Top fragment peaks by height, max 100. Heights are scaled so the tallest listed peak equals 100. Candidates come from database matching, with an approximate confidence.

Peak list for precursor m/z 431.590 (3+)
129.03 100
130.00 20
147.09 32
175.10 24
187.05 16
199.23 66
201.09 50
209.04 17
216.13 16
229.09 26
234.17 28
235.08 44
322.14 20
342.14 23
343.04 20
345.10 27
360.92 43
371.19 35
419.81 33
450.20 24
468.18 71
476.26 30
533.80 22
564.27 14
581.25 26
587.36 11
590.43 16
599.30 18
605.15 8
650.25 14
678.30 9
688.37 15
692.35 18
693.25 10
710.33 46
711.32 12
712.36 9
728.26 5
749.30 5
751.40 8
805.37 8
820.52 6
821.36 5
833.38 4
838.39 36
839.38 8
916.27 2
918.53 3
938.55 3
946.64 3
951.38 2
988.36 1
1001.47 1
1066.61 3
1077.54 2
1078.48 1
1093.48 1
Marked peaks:
147.09: y1
234.17: y2
371.19: y3
468.18: y4
235.08: y4++
581.25: y5
710.33: y6
838.39: y7
419.81: y7++
951.38: y8
476.26: y8++
1066.61: y9
533.80: y9++
590.43: y10++
342.14: b3
129.03: y1-H2O
216.13: y2-H2O
450.20: y4-H2O
564.27: y5-NH3
692.35: y6-H2O
820.52: y7-H2O
209.04: b2-H2O
199.23: a2
693.25: y6-H2O isotope
711.32: y6 isotope
839.38: y7 isotope
Ranked matches:
1. LLDIKELPHSK [firm]
Molecular formula: C59H101N15O17; Monoisotopic mass: 1291.7500 Da; Share of listed intensity explained: 66%; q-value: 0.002; Precursor neutral mass: 1291.748 Da; Specificity: one end was not made by the enzyme; Residues whose order the peaks leave open: none

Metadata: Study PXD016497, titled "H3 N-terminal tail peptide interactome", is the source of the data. The sample is from Xenopus laevis. Sample conditions: material: egg extract; extract: biotinylated H3.3 N-terminal tail peptide pull-down, streptavidin beads. Protein cleavage by trypsin. Acquisition details: instrument Orbitrap Fusion, fragmentation HCD. Fragments were measured at unit resolution, so match them within 0.5 m/z.